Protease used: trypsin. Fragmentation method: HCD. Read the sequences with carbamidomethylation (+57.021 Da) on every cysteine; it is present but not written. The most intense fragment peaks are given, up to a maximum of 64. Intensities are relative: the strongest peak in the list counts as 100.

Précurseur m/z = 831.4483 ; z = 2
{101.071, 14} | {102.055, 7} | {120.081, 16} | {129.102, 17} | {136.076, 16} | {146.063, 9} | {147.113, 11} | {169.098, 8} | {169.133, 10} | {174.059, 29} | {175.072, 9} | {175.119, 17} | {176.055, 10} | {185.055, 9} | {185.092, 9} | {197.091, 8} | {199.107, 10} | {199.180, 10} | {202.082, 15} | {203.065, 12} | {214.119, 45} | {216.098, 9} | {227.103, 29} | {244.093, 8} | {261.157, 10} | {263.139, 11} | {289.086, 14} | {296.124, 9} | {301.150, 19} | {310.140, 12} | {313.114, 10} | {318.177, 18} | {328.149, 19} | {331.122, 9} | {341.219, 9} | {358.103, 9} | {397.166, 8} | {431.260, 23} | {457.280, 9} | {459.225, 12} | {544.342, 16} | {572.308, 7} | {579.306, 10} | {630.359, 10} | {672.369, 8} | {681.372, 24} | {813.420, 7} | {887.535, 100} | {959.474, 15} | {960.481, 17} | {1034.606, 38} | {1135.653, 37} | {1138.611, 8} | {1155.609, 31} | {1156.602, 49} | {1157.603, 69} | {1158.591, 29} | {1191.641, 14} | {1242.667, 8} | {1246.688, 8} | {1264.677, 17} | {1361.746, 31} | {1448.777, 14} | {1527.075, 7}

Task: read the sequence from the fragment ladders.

Converting the precursor at m/z 831.4483 (2+) to neutral mass gives 1660.882 Da.

y series, reading in from the C-terminus, initial value water plus a proton (19.018):
y1 147.113: +128.095 = K
y2 261.157: +114.044 = N
y3 318.177: +57.020 = G
y4 431.260: +113.083 = L/I
y5 544.342: +113.082 = L/I
y ion 887.535: +343.193 = an unassigned stretch
y ion 1034.606: +147.071 = F
y ion 1135.653: +101.047 = T
y ion 1264.677: +129.024 = E
y ion 1361.746: +97.069 = P
y ion 1448.777: +87.031 = S
What is left from the last y ion to MH+: 213.11 = a gap (could be G + R, or N + V, in either order)

b series read N-terminus first; origin at a proton (1.007):
b2 214.119: +213.112 = a gap (could be G + R, or N + V, in either order)
b3 301.150: +87.031 = S

What the steps support is {213.112}SPETF{343.193}LLGNK; they leave the rest open. L stands for leucine or isoleucine, which have the same mass.

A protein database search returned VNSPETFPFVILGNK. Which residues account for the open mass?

213.112: VN, 213.111 by calculation
343.193: PFV, 343.190 by calculation
Whole peptide: calculated 1660.882 Da, measured 1660.882.

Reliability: 0.99
Annotation:
imm. E 102.055
imm. F 120.081
y1-H2O 129.102
y1 147.113
b2-NH3 197.091
b2 214.119
y2 261.157
b3 301.150
internal PET-H2O 310.140
y3 318.177
internal PET 328.149
y4 431.260
internal PFVI 457.280
y5 544.342
y12-H2O^2 672.369
y12^2 681.372
y8 887.535
y9 1034.606
y10 1135.653
y11-H2O 1246.688
y11 1264.677
y12 1361.746
y13 1448.777